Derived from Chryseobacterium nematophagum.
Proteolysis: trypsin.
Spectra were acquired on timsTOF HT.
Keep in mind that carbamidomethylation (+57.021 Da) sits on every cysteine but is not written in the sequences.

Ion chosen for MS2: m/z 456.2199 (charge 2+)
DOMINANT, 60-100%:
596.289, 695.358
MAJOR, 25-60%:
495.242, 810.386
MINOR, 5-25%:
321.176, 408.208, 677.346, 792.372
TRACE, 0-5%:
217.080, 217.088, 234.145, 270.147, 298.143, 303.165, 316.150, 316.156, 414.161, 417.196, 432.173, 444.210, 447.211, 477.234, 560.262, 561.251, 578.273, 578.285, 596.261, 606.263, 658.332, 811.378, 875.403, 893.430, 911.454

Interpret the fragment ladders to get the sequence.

The precursor is at m/z 456.2199, its charge is 2+, and its neutral mass is 910.425 Da.

The y ions, taken from the C-terminus, build up from water plus a proton (19.018):
y2 234.145: +215.127 = possibly K + S
y3 321.176: +87.031 = S
y4 408.208: +87.032 = S
y5 495.242: +87.034 = S
y6 596.289: +101.047 = T
y7 695.358: +99.069 = V
y8 810.386: +115.028 = D
From the last y ion to the whole peptide (MH+): 101.05 = T

b series, N-terminal end first, starting from the mass of a proton (1.007):
b2 217.080: +216.073 = possibly D + T, or E + S
b3 316.150: +99.070 = V
b4 417.196: +101.046 = T

So far the sequence reads TDVTSSS{215.127}, with masses in place of the unread parts.

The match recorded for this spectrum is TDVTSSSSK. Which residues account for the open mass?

215.127 Da is SK, whose residues add up to 215.127.
Peptide mass: 910.424 Da (calculated).

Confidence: confident, 99%
Labelled peaks:
217.080	b2
234.145	y2
298.143	b3-H2O
303.165	y3-H2O
316.150	b3
321.176	y3
408.208	y4
417.196	b4
447.211	precursor-H2O^2+
477.234	y5-H2O
495.242	y5
578.273	y6-H2O
596.289	y6
677.346	y7-H2O
695.358	y7
792.372	y8-H2O
810.386	y8